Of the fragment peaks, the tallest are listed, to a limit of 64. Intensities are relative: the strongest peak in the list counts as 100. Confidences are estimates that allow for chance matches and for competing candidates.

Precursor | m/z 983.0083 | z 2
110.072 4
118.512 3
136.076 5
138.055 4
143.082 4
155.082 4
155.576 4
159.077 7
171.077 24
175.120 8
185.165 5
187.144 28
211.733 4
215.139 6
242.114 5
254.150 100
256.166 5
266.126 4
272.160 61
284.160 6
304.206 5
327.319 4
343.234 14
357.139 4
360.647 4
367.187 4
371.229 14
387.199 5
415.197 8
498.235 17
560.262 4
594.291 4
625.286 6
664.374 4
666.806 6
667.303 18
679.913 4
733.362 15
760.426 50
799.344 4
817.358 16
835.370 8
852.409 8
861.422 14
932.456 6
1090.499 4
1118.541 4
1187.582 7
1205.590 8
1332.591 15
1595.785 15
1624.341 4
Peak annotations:
| m/z | ion |
|---|---|
| 760.426 | y7 |
| 159.077 | b2 +AS |
| 272.160 | b3 +I |
| 371.229 | b4 +V |
| 1205.590 | b12 |
| 254.150 | b3-H2O |
| 1187.582 | b12-H2O |
| 594.291 | b12-H2O^2 |
| 343.234 | a4 |
| 155.082 | int. PG |
| 187.144 | int. TI-CO |
| 215.139 | int. TI |
| 284.160 | int. VPS |
| 415.197 | int. PPGY |
| 560.262 | int. PSTHH |
| 110.072 | H immonium |
| 136.076 | Y immonium |
Sequence: ASIVPSTHHSTSPPGYTIL [0.90]
Elemental formula: C88H137N23O28; Calculated mass: 1964.0003 Da; Mass error: +0.9 ppm; Bonds covered: 4 of 18; Protein: Laminin subunit alpha-2 (LAMA2, P24043); Position in protein: 2253-2271; Organism: Homo sapiens; Observed mass: 1964.002 Da; Cleavage: one end was not made by the enzyme

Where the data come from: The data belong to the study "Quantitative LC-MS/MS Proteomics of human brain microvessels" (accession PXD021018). Sample species: Homo sapiens. Sample conditions: material: brain microvessels; extract: tryptic peptides (FASP). Peptides were produced with trypsin as the protease. Recorded with HCD fragmentation (instrument: Q Exactive HF).